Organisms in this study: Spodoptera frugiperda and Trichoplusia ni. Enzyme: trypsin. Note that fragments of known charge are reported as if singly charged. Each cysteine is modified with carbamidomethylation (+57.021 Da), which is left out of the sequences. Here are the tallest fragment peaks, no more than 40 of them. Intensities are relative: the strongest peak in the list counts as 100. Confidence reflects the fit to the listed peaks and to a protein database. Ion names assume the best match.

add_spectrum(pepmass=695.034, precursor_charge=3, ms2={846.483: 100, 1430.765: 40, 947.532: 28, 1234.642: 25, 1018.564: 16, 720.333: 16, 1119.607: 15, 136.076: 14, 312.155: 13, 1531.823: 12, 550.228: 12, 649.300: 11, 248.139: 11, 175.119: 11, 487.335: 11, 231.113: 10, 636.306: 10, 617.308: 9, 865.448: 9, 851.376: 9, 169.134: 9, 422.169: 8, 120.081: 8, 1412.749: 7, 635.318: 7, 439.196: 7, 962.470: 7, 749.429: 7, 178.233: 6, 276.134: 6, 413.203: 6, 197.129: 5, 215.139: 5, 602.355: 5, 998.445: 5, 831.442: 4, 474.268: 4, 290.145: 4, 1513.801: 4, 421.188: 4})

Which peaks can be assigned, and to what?
175.119  y_1 +R
487.335  y_4 +ALK
602.355  y_5 +D
749.429  y_6 +F
846.483  y_7 +P
947.532  y_8 +T
474.268  y_8++
1018.564  y_9 +A
1119.607  y_10 +T
1234.642  y_11 +D
1430.765  y_13 +PV
1531.823  y_14 +T
276.134  b_2 +QF
439.196  b_3 +Y
1412.749  y_13-H2O
1513.801  y_14-H2O
421.188  b_3-H2O
422.169  b_3-NH3
635.318  b_5-H2O
636.306  b_5-NH3
831.442  b_7-H2O
248.139  a_2
169.134  internal-PV-CO
197.129  internal-PV
215.139  internal-LT
312.155  internal-PVD
413.203  internal-TPVD
120.081  immonium F
136.076  immonium Y

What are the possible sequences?
1. QFYLTPVDTATPFDALKR, near certain

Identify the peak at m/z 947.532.
Identity of m/z 947.532: y_8 - the last 8 residues (TPFDALKR), charge 1+.

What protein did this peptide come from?
Large ribosomal subunit protein mL50 (LOC113508802, A0A7E5X3E0, Trichoplusia ni), residues 114 to 131.